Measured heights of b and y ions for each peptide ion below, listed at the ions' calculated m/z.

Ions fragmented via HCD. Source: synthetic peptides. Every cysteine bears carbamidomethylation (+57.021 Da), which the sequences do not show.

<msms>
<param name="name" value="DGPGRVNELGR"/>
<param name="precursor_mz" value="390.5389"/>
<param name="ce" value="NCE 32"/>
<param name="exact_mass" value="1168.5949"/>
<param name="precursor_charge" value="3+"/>
<mz>173.056 175.119 232.140 345.224 422.243 450.754 474.267 499.281 527.791 588.310 687.378</mz>
<y>70 120 280 240 40 999 100 579 90 90 80</y>
<label>"b(2)" "y(1)" "y(2)" "y(3)" "y(7)^2" "y(8)^2" "y(4)" "y(9)^2" "y(10)^2" "y(5)" "y(6)"</label>
</msms>

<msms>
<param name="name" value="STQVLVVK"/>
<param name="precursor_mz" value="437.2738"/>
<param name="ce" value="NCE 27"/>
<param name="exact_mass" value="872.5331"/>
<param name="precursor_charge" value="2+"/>
<mz>147.113 189.087 229.670 246.181 317.146 343.234 345.250 393.758 416.214 458.334 529.298 557.402 628.366 685.461 786.508</mz>
<y>240 509 10 320 80 80 210 130 70 330 40 639 30 999 50</y>
<label>"y(1)" "b(2)" "y(4)^2" "y(2)" "b(3)" "y(6)^2" "y(3)" "y(7)^2" "b(4)" "y(4)" "b(5)" "y(5)" "b(6)" "y(6)" "y(7)"</label>
</msms>

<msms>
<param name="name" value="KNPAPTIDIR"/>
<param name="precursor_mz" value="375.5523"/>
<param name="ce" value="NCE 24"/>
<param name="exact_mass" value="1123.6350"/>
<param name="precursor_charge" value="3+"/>
<mz>175.119 206.121 243.145 254.648 258.661 288.203 340.198 357.711 393.229 403.230 411.235 508.288 516.314 609.336 617.362 714.414</mz>
<y>120 20 80 30 50 999 240 130 10 729 559 40 270 230 250 190</y>
<label>"y(1)" "b(4)^2" "b(2)" "b(5)^2" "y(4)^2" "y(2)" "b(3)" "y(6)^2" "y(7)^2" "y(3)" "b(4)" "b(5)" "y(4)" "b(6)" "y(5)" "y(6)"</label>
</msms>

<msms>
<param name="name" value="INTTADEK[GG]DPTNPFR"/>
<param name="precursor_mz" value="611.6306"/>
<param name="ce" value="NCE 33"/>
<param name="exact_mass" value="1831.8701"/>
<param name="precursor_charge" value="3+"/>
<mz>175.119 210.124 228.134 322.187 329.182 366.195 419.240 533.283 544.778 600.281 609.299 634.331 666.813 702.331 731.383 745.336 752.855 803.379 846.410 860.400 1088.548 1199.554 1217.591 1332.618 1403.655</mz>
<y>90 10 210 30 40 120 380 190 30 30 20 110 40 40 999 10 30 40 320 20 90 10 50 70 50</y>
<label>"y(1)" "y(3)^2" "b(2)" "y(2)" "b(3)" "y(6)^2" "y(3)" "y(4)" "y(8)^2" "b(10)^2" "y(9)^2" "y(5)" "y(10)^2" "y(11)^2" "y(6)" "b(7)" "y(12)^2" "y(13)^2" "y(7)" "y(14)^2" "y(8)" "b(10)" "y(9)" "y(10)" "y(11)"</label>
</msms>

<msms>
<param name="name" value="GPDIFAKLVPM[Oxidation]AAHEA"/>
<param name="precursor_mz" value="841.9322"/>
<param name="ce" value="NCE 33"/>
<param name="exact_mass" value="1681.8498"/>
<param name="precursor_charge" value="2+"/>
<mz>155.081 270.108 356.156 383.193 427.194 498.231 530.261 601.298 729.393 732.887 742.319 797.408 813.421 842.477 941.545 954.471 1082.566 1153.603 1300.672 1327.708</mz>
<y>93 999 599 266 133 107 120 200 120 67 759 53 80 706 453 133 146 160 93 93</y>
<label>"b(2)" "b(3)" "y(3)" "b(4)" "y(4)" "y(5)" "b(5)" "b(6)" "b(7)" "b(14)^2" "y(7)" "b(15)^2" "y(15)^2" "b(8)" "b(9)" "y(9)" "y(10)" "y(11)" "y(12)" "b(13)"</label>
</msms>